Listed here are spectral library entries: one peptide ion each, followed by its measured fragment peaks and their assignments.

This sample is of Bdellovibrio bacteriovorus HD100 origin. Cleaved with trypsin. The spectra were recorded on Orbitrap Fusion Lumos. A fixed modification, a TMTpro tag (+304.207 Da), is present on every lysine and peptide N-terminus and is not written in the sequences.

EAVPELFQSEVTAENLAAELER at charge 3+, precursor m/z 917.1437
1. 114.706/6
2. 120.081/10 imm(F)
3. 120.758/6
4. 145.184/6
5. 155.241/6
6. 175.119/8 y1
7. 212.085/6
8. 226.817/100
9. 226.832/30
10. 227.101/8 int(PE)
11. 276.134/6 int(FQ)
12. 307.188/5
13. 337.729/6
14. 392.183/7
15. 427.746/6
16. 477.030/7
17. 505.295/13 b2
18. 604.361/61 b3
19. 617.327/9 y5
20. 688.353/10
21. 745.388/7
22. 830.456/27 b5
23. 943.540/27 b6
24. 956.740/7
25. 1044.534/16 y9
26. 1090.610/7 b7
27. 1115.583/9
28. 1155.872/9
29. 1216.616/32 y11
30. 1531.756/11 y14
31. 2308.477/7
Match confidence: very high, 99%

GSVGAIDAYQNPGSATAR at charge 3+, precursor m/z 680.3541
1. 136.075/24 imm(Y)
2. 175.119/6 y1
3. 207.113/3
4. 225.098/2
5. 226.082/3
6. 226.817/6
7. 229.118/12 int(ID)
8. 242.113/2 int(PGS)
9. 243.108/3 int(QN)
10. 246.155/3 y2
11. 292.129/7 int(YQ)
12. 295.141/2
13. 300.155/6 int(AID)
14. 303.182/8
15. 330.176/10 y7^2+
16. 338.701/14
17. 347.203/7 y3
18. 357.176/6 int(GAID)
19. 370.172/6
20. 395.243/9
21. 406.171/2 int(YQN)
22. 418.241/5 y4
23. 442.221/2 y9-H2O^2+
24. 449.267/13 b2
25. 452.755/4
26. 488.277/4
27. 505.272/6 y5
28. 520.342/4 a3
29. 530.324/3 b3-H2O
30. 548.336/21 b3
31. 562.294/11 y6
32. 599.316/2
33. 605.357/52 b4
34. 642.320/6 y7-NH3
35. 648.399/10 a5
36. 659.346/80 y7
37. 676.394/100 b5
38. 755.382/2 y8-H2O
39. 756.364/4 y8-NH3
40. 761.483/3 a6
41. 773.388/40 y8
42. 784.356/2
43. 789.479/11 b6
44. 867.401/1
45. 883.436/3 y9-H2O
46. 884.422/11 y9-NH3
47. 901.446/25 y9
48. 904.505/27 b7
49. 912.415/5
50. 947.545/2 a8
51. 975.542/24 b8
52. 1029.480/1
53. 1047.485/2 y10-NH3
54. 1064.510/14 y10
55. 1075.481/1
56. 1110.609/2 a9
57. 1119.526/1
58. 1135.545/6 y11
59. 1138.605/4 b9
60. 1233.543/2 y12-NH3
61. 1250.574/7 y12
Match confidence: very high, 99%